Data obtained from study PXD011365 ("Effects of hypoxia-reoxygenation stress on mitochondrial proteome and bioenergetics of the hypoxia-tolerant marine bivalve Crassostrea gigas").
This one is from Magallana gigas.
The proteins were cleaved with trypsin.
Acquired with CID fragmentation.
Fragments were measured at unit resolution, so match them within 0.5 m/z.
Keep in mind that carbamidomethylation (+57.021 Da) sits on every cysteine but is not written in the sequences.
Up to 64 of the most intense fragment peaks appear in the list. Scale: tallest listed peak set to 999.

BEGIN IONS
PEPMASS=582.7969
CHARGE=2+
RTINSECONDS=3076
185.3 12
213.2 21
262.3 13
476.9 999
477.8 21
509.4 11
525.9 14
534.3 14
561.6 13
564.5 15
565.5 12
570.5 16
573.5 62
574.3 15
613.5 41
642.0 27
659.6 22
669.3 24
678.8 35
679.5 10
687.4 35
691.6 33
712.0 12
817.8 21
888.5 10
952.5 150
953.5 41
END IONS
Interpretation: IVPSVYEDSR
Posterior probability: 98%
Mods: none
Error: -2.6 ppm
Intensity explained: 73%
Bonds covered: 2 of 9
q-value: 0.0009
Measured neutral mass: 1163.579 Da
Order not fixed by the main ion series: I1-V2, P3-V5, Y6-R10
Peaks accounted for:
* 213.2 = b2
* 476.9 = y8²⁺
* 669.3 = y5
* 952.5 = y8
* 953.5 = y8 M+1